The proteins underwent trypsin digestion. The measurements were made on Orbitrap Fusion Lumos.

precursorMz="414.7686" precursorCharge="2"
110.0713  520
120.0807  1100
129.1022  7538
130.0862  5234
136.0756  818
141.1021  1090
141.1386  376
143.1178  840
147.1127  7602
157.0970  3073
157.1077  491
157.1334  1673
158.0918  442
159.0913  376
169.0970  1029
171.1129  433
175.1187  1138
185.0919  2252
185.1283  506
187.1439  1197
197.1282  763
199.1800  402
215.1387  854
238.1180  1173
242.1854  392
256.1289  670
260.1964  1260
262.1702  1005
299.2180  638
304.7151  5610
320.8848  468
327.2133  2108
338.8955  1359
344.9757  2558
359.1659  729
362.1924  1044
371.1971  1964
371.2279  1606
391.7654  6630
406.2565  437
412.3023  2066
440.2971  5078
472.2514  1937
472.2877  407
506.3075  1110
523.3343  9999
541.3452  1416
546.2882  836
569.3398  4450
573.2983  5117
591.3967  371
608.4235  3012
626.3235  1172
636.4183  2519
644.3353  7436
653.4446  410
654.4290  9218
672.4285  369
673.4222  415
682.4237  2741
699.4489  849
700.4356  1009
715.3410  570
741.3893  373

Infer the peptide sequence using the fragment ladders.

The precursor is at m/z 414.7686, its charge is 2+, and its neutral mass is 827.523 Da.

y ions in order from the C-terminus, measured from water plus a proton (19.018):
y1 147.1127: +128.0949 = K
y2 260.1964: +113.0837 = L/I
y(n) 672.4285: +412.2321 = residues not identified by this step
Intact peptide (MH+) less the final y ion: 156.10 = R

b series | from N-terminus | start H+ (1.007):
b(n) 327.2133: +326.2060 = residues not identified by this step
b(n) 440.2971: +113.0838 = L/I
b(n) 569.3398: +129.0427 = tentatively E
b(n) 682.4237: +113.0839 = L/I
Between the last b ion and the whole peptide (MH+ - H2O): 128.10 = K

From b 327.2133, y 672.4285 and the neutral mass: 170.10 = a gap (could be A + V, or G + L/I, in either order)

These singly charged ions give only part of the sequence: R[170.10 Da]L[129.0427 Da]LK. Any L could be I.

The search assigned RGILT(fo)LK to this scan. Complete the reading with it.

The gap of 170.10 is GI, calculated 170.106.
The gap of 129.0427 is T(fo), calculated 129.043.
Whole peptide: calculated 827.523 Da, measured 827.523.

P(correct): 0.90
Peak assignments:
ion	m/z
y1-18	129.1022
y1-17	130.0862
y1	147.1127
y2-18	242.1854
y2	260.1964
a3	299.2180
b3	327.2133
y3-18	371.2279
prec-17^2+	406.2565
a4	412.3023
b4	440.2971
a5	541.3452
b5	569.3398
a6	654.4290
y6	672.4285
b6	682.4237